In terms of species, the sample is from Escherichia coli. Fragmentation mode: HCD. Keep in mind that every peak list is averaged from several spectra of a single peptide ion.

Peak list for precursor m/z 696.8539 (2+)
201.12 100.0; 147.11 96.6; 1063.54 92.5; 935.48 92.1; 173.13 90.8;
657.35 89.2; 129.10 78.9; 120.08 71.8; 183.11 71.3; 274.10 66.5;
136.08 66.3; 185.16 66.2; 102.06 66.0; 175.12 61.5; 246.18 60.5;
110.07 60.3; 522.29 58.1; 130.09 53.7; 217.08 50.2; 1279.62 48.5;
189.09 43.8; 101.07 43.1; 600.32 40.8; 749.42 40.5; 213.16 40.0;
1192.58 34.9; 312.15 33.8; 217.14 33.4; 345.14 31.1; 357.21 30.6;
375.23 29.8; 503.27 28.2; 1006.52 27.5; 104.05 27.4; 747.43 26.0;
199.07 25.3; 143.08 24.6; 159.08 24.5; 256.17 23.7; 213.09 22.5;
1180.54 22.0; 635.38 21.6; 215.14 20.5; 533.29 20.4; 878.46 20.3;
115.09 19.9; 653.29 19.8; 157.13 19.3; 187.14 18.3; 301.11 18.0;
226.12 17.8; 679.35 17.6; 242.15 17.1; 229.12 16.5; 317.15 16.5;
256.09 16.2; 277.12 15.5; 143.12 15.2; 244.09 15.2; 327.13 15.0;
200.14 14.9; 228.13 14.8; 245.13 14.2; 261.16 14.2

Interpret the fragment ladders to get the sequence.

From precursor m/z 696.8539 and charge 2+, the neutral mass comes to 1391.693 Da.

y series, C-terminal residue first, counted from water plus a proton (19.018):
y1 147.11: +128.09 = K
y2 246.18: +99.07 = V
y3 375.23: +129.05 = E
y4 522.29: +147.06 = F
y5 635.38: +113.09 = L/I
y6 749.42: +114.04 = N
y7 878.46: +129.04 = E
y8 935.48: +57.02 = G
y9 1006.52: +71.04 = A
y10 1063.54: +57.02 = G
y11 1192.58: +129.04 = E
y12 1279.62: +87.04 = S
MH+ - last y ion: 113.08 = L/I

The peptide that matches is ISEGAGENLFEVK, with a calculated mass of 1391.693 Da. The mass differences alone cannot distinguish L from I.

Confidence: 0.99
Peaks accounted for: 102.06 imm. E | 120.08 imm. F | 129.10 y(1)-18 | 130.09 y(1)-17 | 147.11 y(1) | 173.13 a(2) | 183.11 b(2)-18 | 189.09 int SE-28 | 199.07 int SE-18 | 200.14 int NL-28 | 201.12 b(2) | 217.08 int SE | 228.13 int NL | 229.12 int EV | 244.09 int EN | 246.18 y(2) | 256.09 int SEG-18 | 261.16 int LF | 274.10 int SEG | 277.12 int FE | 301.11 int GEN | 312.15 b(3)-18 | 345.14 int SEGA | 357.21 y(3)-18 | 375.23 y(3) | 522.29 y(4) | 635.38 y(5) | 749.42 y(6) | 878.46 y(7) | 935.48 y(8) | 1006.52 y(9) | 1063.54 y(10) | 1192.58 y(11) | 1279.62 y(12)